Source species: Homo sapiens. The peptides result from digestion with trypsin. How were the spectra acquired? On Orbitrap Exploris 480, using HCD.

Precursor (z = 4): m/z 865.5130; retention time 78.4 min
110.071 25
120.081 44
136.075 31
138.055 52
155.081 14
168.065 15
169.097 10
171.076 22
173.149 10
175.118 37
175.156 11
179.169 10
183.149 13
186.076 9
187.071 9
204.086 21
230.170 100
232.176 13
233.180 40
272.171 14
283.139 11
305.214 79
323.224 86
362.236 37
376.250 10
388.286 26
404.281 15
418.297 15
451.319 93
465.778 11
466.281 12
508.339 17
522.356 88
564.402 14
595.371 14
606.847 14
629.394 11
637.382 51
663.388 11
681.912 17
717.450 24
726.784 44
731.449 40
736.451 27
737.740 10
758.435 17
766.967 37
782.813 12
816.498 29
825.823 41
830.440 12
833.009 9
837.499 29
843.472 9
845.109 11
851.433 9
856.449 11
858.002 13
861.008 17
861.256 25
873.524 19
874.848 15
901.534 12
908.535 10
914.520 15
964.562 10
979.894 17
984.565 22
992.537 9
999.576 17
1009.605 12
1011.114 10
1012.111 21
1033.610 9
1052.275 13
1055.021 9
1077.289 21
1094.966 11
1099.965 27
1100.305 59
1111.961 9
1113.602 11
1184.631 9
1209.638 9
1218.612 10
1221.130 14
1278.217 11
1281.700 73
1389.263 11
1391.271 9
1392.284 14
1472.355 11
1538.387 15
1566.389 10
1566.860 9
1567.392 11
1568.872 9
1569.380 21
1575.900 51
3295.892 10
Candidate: (tmtpro)-GPGLE(me)K(tmtpro)TGVAVNK(tmtpro)PAEFTVDAK(tmtpro) 30%
Observed mass: 3458.023 Da
Peak labels: y1 451.32, y2 522.36, y3 637.38, y4 736.45, y5 837.50, y6 984.57, y7 1113.60, y8 1184.63, y9 1281.70, y11++ 914.52, y13++ 999.58, y19++ 1472.36, b1 362.24, b4 629.39, b8++ 681.91, b9++ 731.45, b10++ 766.97, b11++ 816.50, b12++ 873.52, b13+++ 726.78, b15+++ 782.81, b16+++ 825.82, b17+++ 874.85, b18+++ 908.54, b20+++ 979.89, p-H2O++++ 861.01, p-NH3++++ 861.26, immonium F 120.08, whole tag 305.21